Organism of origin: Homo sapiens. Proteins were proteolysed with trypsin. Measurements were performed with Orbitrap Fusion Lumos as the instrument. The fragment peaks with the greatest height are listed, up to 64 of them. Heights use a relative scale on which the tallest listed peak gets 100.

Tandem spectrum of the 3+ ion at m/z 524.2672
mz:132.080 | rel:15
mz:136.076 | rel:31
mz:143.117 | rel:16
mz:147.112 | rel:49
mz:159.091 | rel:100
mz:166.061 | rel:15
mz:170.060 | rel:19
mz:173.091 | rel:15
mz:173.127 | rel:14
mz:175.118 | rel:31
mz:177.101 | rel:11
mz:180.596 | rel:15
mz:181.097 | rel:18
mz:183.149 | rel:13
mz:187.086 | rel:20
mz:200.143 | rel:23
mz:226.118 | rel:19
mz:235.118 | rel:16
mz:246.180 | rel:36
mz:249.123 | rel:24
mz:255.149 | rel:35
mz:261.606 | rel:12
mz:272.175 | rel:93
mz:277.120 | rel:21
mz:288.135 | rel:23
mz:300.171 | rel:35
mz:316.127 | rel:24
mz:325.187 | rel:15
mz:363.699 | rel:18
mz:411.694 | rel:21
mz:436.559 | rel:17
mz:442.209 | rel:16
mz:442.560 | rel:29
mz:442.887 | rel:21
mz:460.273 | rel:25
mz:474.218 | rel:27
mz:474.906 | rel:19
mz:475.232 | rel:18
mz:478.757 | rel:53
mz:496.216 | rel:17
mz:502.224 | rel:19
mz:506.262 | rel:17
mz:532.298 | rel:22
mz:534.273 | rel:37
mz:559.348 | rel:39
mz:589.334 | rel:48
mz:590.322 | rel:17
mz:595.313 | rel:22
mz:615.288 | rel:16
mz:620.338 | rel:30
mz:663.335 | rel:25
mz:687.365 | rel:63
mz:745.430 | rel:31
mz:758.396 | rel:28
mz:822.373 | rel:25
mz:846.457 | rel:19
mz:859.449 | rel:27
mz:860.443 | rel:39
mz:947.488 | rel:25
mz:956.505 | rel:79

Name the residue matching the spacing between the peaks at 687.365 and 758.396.
Observed 71.031, residue mass 71.037, matched to alanine (A).

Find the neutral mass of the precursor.
The calculation (m/z − 1.00728) × 3 returns 1569.780 Da.

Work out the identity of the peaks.
159.091 -> Imm-W, 272.175 -> a2, 956.505 -> y9, 687.365 -> y6, 478.757 -> y9²⁺, 534.273 -> y10-H2O²⁺, 300.171 -> b2, 758.396 -> y7, 859.449 -> y8, 590.322 -> y5, 615.288 -> b4

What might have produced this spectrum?
WLWEPTAPEKGKE
Conf.: 99%

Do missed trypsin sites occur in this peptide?
missed=2; after K10 and K12.

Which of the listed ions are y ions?
y5, y6, y7, y8 and y9.